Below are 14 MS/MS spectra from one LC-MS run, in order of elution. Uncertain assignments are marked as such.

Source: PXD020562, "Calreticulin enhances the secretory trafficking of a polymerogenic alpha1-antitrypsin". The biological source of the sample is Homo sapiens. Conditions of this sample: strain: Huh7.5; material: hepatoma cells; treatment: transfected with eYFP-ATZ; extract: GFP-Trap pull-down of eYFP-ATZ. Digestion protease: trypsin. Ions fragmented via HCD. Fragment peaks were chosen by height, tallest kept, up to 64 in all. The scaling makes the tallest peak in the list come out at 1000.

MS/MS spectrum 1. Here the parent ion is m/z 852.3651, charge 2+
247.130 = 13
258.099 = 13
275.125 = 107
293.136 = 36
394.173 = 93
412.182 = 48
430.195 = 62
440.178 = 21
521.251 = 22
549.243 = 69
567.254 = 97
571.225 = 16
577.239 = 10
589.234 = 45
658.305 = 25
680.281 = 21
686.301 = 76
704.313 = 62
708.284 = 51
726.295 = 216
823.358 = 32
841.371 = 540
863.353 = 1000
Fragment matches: 841.37 is y7, 577.24 is b5, 863.35 is b8, 823.36 is y7-H2O, 412.18 is y7-H2O++
Rank 1: SSEC(+57.02)LSQAPESHESR (weak)
Precursor neutral mass: 1702.716 Da

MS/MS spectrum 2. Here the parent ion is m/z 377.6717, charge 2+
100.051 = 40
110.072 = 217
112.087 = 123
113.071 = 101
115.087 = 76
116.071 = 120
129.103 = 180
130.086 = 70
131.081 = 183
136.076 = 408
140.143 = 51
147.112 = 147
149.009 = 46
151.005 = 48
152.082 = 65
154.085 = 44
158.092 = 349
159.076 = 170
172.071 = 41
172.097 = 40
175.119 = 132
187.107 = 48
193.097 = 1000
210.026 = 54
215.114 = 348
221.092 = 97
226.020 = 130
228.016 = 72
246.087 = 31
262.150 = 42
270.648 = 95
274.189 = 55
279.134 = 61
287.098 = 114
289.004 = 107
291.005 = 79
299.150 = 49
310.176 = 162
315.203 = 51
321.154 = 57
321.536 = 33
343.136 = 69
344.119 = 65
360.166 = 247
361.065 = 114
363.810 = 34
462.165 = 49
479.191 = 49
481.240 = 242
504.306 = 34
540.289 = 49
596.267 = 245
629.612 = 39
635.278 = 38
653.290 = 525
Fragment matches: 147.11 is y1, 310.18 is y2, 481.24 is y4, 596.27 is y5, 653.29 is y6, 159.08 is b2, 129.10 is y1-H2O, 130.09 is y1-NH3, 635.28 is y6-H2O, 131.08 is a2, 287.10 is int. DGN, 344.12 is int. GDGN, 136.08 is immonium Y
Rank 1: TGDGNYK (strong)
Explained intensity: 36%
Precursor neutral mass: 753.329 Da

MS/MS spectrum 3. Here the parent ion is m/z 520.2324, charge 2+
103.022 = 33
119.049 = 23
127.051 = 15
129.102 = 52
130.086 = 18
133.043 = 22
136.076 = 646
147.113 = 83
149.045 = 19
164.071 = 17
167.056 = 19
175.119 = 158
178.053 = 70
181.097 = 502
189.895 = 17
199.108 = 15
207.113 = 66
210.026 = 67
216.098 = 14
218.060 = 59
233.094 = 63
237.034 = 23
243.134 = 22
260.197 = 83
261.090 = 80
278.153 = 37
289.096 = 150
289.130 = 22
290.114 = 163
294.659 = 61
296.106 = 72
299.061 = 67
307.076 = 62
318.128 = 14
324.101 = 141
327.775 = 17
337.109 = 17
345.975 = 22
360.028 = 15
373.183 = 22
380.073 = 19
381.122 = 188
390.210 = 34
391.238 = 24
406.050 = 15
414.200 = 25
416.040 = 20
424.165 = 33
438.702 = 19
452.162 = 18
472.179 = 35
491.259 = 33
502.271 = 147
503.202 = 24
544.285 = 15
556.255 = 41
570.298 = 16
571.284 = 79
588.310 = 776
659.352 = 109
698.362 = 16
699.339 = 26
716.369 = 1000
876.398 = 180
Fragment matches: 175.12 is y1, 716.37 is y6, 876.40 is y7, 438.70 is y7++, 324.10 is b2, 373.18 is y3-H2O, 698.36 is y6-H2O, 699.34 is y6-NH3, 296.11 is a2, 133.04 is immonium C(cam), 136.08 is immonium Y
Rank 1: YC(+57.02)PDLESR (moderate)
Precursor neutral mass: 1038.450 Da

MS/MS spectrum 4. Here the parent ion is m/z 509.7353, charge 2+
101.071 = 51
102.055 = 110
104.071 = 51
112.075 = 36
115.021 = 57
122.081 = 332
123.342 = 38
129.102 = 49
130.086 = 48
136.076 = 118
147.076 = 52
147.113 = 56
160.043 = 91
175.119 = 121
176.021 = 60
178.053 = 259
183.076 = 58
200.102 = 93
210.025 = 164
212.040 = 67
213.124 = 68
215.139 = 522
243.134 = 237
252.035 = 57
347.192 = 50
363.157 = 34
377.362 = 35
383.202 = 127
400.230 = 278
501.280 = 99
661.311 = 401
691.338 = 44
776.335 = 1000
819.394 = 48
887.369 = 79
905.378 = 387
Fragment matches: 175.12 is y1, 400.23 is y3, 501.28 is y4, 661.31 is y5, 776.34 is y6, 905.38 is y7, 243.13 is b2, 383.20 is y3-NH3, 887.37 is y7-H2O, 215.14 is a2, 101.07 is immonium Q, 102.06 is immonium E
Rank 1: LEDC(+57.02)TPQR (very strong)
Explained intensity: 63%
Precursor neutral mass: 1017.456 Da

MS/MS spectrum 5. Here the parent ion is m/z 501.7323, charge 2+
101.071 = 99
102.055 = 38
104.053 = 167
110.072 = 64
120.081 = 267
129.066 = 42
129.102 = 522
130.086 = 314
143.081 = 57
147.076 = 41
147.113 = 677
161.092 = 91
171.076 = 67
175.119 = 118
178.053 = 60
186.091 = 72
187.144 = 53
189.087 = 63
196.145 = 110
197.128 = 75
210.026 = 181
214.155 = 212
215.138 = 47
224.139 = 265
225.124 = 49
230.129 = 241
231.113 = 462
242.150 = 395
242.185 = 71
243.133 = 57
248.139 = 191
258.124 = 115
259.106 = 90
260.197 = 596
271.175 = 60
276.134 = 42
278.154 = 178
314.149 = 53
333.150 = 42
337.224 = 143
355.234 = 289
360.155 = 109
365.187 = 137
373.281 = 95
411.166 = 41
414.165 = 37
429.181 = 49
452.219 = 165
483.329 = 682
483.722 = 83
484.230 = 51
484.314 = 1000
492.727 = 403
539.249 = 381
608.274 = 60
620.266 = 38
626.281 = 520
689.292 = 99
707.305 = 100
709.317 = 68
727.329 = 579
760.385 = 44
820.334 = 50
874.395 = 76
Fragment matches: 147.11 is y1, 278.15 is y2, 365.19 is y3, 452.22 is y4, 539.25 is y5, 626.28 is y6, 727.33 is y7, 874.40 is y8, 276.13 is b2, 129.10 is y1-H2O, 130.09 is y1-NH3, 608.27 is y6-H2O, 709.32 is y7-H2O, 258.12 is b2-H2O, 259.11 is b2-NH3, 360.16 is b3-NH3, 620.27 is b6-H2O, 707.31 is b7-H2O, 101.07 is a1, 248.14 is a2, 492.73 is precursor-H2O++, 161.09 is int. TS-CO, 171.08 is int. TS-H2O, 189.09 is int. TS, 104.05 is immonium M, 120.08 is immonium F
Rank 1: QFTSSSSMK (very strong)
Explained intensity: 47%
Precursor neutral mass: 1001.450 Da

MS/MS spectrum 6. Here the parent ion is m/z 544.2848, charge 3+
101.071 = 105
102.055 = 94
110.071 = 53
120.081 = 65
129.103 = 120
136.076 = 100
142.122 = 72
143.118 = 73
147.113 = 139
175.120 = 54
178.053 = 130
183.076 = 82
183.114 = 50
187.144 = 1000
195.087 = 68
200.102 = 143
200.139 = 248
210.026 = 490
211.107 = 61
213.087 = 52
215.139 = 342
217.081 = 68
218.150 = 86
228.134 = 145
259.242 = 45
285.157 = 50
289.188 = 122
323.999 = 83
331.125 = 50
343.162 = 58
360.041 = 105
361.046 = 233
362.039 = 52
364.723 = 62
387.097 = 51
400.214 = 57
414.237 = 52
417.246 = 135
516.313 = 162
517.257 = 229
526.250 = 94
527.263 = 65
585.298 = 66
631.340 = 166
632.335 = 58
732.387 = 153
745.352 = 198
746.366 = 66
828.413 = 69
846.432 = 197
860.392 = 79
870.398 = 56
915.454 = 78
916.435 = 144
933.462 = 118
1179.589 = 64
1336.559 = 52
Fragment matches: 147.11 is y1, 218.15 is y2, 289.19 is y3, 417.25 is y4, 516.31 is y5, 631.34 is y6, 732.39 is y7, 846.43 is y8, 933.46 is y9, 215.14 is b2, 414.24 is b4, 585.30 is b6, 129.10 is y1-H2O, 200.14 is y2-H2O, 400.21 is y4-NH3, 828.41 is y8-H2O, 915.45 is y9-H2O, 916.44 is y9-NH3, 187.14 is a2, 200.10 is int. AQ, 217.08 is int. TD, 228.13 is int. NL, 285.16 is int. GNL, 331.13 is int. NTD, 343.16 is int. DVQ, 101.07 is immonium Q
Rank 1: TIAQGNLSNTDVQAAK (very strong)
Explained intensity: 57%
Precursor neutral mass: 1629.833 Da

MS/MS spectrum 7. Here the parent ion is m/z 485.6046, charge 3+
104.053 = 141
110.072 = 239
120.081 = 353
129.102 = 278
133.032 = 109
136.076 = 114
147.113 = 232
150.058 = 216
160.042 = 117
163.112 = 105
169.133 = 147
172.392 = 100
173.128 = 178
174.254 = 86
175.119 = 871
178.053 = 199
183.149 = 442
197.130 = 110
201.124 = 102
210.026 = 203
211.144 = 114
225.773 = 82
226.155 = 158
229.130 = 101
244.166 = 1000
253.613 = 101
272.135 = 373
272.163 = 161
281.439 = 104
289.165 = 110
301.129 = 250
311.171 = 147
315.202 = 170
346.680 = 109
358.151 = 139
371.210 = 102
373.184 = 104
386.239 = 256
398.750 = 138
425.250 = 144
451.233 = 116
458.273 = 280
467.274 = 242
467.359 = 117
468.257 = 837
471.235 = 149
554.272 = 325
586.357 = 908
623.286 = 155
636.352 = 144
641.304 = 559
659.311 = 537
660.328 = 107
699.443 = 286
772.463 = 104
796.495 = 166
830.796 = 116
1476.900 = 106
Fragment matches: 147.11 is y1, 244.17 is y2, 315.20 is y3, 386.24 is y4, 586.36 is y6, 699.44 is y7, 796.50 is y8, 398.75 is y8++, 301.13 is b2, 358.15 is b3, 471.24 is b4, 659.31 is b6, 129.10 is y1-H2O, 226.16 is y2-H2O, 554.27 is b5-H2O, 641.30 is b6-H2O, 173.13 is int. IS-CO, 183.15 is int. PI-CO, 201.12 is int. IS, 211.14 is int. PI, 110.07 is immonium H, 136.08 is immonium Y
Rank 1: HYGITSPISLAAPK (very strong)
Explained intensity: 50%
Precursor neutral mass: 1453.792 Da

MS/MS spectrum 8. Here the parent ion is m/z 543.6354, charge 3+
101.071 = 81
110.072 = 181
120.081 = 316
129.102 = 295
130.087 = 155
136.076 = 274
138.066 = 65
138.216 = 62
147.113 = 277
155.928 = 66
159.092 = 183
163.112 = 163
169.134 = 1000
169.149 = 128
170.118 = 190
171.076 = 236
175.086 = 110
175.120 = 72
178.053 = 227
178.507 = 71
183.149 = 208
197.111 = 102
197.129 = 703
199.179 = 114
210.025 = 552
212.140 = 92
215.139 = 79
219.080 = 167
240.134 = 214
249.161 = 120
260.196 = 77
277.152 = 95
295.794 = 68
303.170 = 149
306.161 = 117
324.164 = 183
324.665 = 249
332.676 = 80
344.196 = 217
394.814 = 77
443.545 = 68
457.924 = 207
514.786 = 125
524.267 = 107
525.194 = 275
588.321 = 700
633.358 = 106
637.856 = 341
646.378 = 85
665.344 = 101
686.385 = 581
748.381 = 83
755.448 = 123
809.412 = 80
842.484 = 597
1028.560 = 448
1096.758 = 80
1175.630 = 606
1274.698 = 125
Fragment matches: 147.11 is y1, 260.20 is y2, 755.45 is y6, 842.48 is y7, 1028.56 is y8, 514.79 is y8++, 1175.63 is y9, 588.32 is y9++, 1274.70 is y10, 637.86 is y10++, 686.39 is y11++, 457.92 is y11+++, 129.10 is y1-H2O, 130.09 is y1-NH3, 240.13 is b3-H2O, 344.20 is int. PVF, 101.07 is immonium Q, 120.08 is immonium F, 159.09 is immonium W
Rank 1: GSIPVFWSQRPNLK (very strong)
Explained intensity: 45%
Precursor neutral mass: 1627.884 Da

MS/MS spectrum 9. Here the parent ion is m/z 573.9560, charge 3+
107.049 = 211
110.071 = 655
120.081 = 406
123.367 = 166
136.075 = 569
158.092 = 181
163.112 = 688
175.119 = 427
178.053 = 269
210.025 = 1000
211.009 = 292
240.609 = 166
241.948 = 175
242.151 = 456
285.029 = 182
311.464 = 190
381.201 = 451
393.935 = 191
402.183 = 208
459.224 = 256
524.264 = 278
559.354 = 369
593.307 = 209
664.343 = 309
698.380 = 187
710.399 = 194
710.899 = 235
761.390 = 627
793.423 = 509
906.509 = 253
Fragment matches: 175.12 is y1, 593.31 is y5, 664.34 is y6, 761.39 is y7, 381.20 is y7++, 242.15 is b2, 402.18 is b3, 158.09 is y1-NH3, 459.22 is int. PFVD, 120.08 is immonium F, 136.08 is immonium Y
Rank 1: LQC(+57.02)PFVDVPAGTYPR (strong)
Explained intensity: 40%
Precursor neutral mass: 1718.846 Da

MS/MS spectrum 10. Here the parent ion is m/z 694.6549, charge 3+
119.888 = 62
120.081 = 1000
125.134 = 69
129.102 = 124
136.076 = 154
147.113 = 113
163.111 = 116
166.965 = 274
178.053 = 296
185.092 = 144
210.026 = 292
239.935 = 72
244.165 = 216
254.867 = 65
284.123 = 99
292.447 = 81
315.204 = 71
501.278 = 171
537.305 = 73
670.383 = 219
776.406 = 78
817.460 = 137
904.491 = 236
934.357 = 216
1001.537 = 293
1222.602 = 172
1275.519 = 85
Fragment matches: 147.11 is y1, 244.17 is y2, 315.20 is y3, 670.38 is y7, 817.46 is y8, 904.49 is y9, 1001.54 is y10, 501.28 is y10++, 284.12 is b3, 934.36 is b9, 129.10 is y1-H2O, 185.09 is int. PS, 120.08 is immonium F
Rank 1: APDMSSSEEFPSFGAQVAPK (strong)
Explained intensity: 62%
Precursor neutral mass: 2080.943 Da

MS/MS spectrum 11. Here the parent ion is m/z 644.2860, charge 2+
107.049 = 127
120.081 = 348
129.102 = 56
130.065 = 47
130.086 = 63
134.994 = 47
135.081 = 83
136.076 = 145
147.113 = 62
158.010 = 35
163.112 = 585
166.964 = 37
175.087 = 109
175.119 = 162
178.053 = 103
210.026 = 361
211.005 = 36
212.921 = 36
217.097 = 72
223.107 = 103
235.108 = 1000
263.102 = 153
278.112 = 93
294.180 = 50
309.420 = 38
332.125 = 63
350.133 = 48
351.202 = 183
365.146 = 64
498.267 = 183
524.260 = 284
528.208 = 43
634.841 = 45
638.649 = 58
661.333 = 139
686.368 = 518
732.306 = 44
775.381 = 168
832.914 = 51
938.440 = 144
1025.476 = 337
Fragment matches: 147.11 is y1, 294.18 is y2, 351.20 is y3, 498.27 is y4, 661.33 is y5, 775.38 is y6, 938.44 is y7, 1025.48 is y8, 263.10 is b2, 350.13 is b3, 129.10 is y1-H2O, 130.09 is y1-NH3, 332.13 is b3-H2O, 235.11 is a2, 278.11 is int. YN, 365.15 is int. SYN, 528.21 is int. SYNY, 120.08 is immonium F, 136.08 is immonium Y
Rank 1: DFSYNYFGFK (very strong)
Explained intensity: 53%
Precursor neutral mass: 1286.557 Da

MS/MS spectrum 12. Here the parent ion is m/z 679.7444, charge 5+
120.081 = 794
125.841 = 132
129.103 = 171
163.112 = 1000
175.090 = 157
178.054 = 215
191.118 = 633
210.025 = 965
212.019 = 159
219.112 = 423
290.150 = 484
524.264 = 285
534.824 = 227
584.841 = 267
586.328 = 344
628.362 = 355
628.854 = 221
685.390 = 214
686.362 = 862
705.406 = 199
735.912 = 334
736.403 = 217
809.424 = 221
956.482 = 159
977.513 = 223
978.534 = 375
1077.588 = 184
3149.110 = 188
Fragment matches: 584.84 is y11++, 628.36 is y12++, 685.39 is y13++, 735.91 is y14++, 809.42 is y15++, 219.11 is b2, 290.15 is b3, 191.12 is a2, 120.08 is immonium F
Rank 1: AFAMIIDKLEEDINSSM(+15.99)TNSTAASRPPVTLR (weak)
Precursor neutral mass: 3393.686 Da

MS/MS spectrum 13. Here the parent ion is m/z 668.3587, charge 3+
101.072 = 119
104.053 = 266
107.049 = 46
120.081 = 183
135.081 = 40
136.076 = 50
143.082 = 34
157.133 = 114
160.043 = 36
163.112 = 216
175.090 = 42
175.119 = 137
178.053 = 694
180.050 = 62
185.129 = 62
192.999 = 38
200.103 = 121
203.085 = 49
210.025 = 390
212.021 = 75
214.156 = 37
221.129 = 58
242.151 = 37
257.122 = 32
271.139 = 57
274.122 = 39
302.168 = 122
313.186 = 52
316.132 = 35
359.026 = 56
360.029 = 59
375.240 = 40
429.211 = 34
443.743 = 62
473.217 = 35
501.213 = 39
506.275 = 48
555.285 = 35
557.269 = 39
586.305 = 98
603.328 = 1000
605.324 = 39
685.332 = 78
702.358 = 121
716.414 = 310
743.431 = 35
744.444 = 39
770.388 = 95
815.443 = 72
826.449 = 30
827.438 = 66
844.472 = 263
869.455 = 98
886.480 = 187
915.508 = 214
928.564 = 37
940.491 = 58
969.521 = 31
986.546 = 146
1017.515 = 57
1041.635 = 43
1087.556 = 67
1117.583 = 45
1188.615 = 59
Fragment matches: 175.12 is y1, 375.24 is y3, 506.28 is y4, 603.33 is y5, 302.17 is y5++, 716.41 is y6, 844.47 is y7, 915.51 is y8, 986.55 is y9, 1117.58 is y10, 1188.62 is y11, 185.13 is b2, 313.19 is b3, 555.29 is b5, 702.36 is b6, 815.44 is b7, 886.48 is b8, 1017.52 is b9, 586.31 is y5-NH3, 827.44 is y7-NH3, 969.52 is y9-NH3, 685.33 is b6-NH3, 869.46 is b8-NH3, 157.13 is a2, 143.08 is int. AA, 175.09 is int. AM-CO, 200.10 is int. AQ, 203.09 is int. AM, 214.16 is int. LQ-CO, 242.15 is int. LQ, 271.14 is int. AAQ, 274.12 is int. AMA, 316.13 is int. PMS, 101.07 is immonium Q, 104.05 is immonium M, 120.08 is immonium F
Rank 1: ALQQNFLAMAAQLPMSIR (very strong)
Explained intensity: 64%
Precursor neutral mass: 2002.054 Da

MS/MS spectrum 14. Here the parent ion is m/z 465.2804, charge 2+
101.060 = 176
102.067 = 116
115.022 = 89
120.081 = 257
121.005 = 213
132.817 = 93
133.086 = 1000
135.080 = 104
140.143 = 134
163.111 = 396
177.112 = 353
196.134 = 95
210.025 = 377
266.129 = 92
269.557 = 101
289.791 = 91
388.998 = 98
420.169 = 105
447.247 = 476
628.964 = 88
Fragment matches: 447.25 is y4
Rank 1: VAVRGGDKK (weak)
Precursor neutral mass: 928.546 Da